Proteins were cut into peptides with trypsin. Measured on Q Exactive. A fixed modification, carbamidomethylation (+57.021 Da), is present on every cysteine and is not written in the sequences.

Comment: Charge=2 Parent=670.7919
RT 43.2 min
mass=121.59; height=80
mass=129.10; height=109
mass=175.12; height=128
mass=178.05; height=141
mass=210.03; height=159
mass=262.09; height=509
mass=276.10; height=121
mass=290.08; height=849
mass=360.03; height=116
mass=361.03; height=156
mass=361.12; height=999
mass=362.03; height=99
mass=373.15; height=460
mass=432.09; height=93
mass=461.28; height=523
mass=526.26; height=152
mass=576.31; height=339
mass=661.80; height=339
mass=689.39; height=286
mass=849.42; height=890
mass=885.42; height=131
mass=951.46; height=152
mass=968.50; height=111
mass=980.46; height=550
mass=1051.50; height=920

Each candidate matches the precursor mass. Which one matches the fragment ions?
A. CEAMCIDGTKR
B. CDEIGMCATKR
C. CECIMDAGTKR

CEAMCIDGTKR, choice A. b and y ions that find a matching peak: 10 for A, 1 for B and 5 for C.

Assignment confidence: 0.99
Marked peaks:
b3	361.12
y9	1051.50
y7	849.42
b2	290.08
y8	980.46
y4	461.28
a2	262.09
y5	576.31
y6	689.39
y9++	526.26
y1	175.12